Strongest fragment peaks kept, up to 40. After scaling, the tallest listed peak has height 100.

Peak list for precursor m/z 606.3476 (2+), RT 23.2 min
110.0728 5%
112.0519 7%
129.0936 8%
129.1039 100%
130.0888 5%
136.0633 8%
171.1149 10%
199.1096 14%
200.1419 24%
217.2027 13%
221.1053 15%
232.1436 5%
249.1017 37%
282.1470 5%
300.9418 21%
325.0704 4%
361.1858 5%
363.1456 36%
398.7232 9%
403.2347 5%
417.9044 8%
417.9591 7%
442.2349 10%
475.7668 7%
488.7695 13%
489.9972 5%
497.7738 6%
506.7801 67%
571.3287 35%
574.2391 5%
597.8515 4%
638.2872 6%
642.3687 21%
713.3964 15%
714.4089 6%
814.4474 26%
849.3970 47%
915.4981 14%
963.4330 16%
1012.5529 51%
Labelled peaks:
| m/z | ion |
|---|---|
| 403.2347 | y5 |
| 571.3287 | y7 +PA |
| 642.3687 | y8 +A |
| 713.3964 | y9 +A |
| 814.4474 | y10 +T |
| 915.4981 | y11 +T |
| 1012.5529 | y12 +P |
| 506.7801 | y12++ |
| 200.1419 | b2 +AK |
| 129.1039 | y1-H2O |
| 130.0888 | y1-NH3 |
| 398.7232 | y10-H2O++ |
| 497.7738 | y12-H2O++ |
| 442.2349 | internal PTTAA |
Interpretation: AKPTTAAPAAGAGK - secure, 99%
Formula: C52H90N16O17 | Bond coverage: 7 of 13 | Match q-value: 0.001 | Protein's organism: Leuconostoc gasicomitatum | Measured neutral mass: 1210.681 Da | Order taken from the database: A1-K2, P8-A9, A10-K14

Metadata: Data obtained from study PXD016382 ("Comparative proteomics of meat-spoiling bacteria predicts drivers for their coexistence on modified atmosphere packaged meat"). Recorded for this sample: material: bacterial cells; medium: meat simulation medium; time: exponential growth phase. The protease here was trypsin. Tandem mass spectra were obtained on Q Exactive HF-X by means of HCD fragmentation.